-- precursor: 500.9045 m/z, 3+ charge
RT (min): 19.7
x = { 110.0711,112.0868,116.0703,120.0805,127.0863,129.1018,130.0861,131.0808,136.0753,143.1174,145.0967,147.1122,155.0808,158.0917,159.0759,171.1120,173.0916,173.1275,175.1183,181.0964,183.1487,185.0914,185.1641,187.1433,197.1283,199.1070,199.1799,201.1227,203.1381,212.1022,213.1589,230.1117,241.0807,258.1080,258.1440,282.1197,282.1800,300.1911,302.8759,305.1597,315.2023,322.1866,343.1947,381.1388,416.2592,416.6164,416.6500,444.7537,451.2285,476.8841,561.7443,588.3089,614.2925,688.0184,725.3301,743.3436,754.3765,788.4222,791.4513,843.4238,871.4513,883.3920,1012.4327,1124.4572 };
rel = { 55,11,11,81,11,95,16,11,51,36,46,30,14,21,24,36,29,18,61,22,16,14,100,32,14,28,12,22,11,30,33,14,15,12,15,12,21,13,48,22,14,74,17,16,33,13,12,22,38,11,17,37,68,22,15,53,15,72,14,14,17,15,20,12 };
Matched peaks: 175.1183 -> y1 | 322.1866 -> y2 | 451.2285 -> y3 | 614.2925 -> y4 | 173.0916 -> b2 | 230.1117 -> b3 | 343.1947 -> b4 | 158.0917 -> y1-NH3 | 305.1597 -> y2-NH3 | 725.3301 -> y5-H2O | 883.3920 -> y7-H2O | 1012.4327 -> y8-H2O | 155.0808 -> b2-H2O | 212.1022 -> b3-H2O | 145.0967 -> a2 | 315.2023 -> a4 | 112.0868 -> imm(R-NH3) | 120.0805 -> imm(F) | 136.0753 -> imm(Y)
Interpretation: ATGLQEGTEYEFR
Confidence in the match: 0.99
Modifications: none; Formula: C65H97N17O24; Mass error: +1.6 ppm; Explained intensity: 36%; Source protein: Titin (Ttn, A2ASS6); Organism: Mus musculus; Residues whose order the peaks leave open: A1-T2, Q5-E9

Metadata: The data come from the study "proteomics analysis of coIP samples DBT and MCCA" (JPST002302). In terms of species, the sample is from Mus musculus. Experimental condition: genotype: wild type; treatment: anti-MCCA antibody pull-down. Enzyme used for proteolysis: trypsin. MS/MS on Q Exactive, fragmentation by HCD.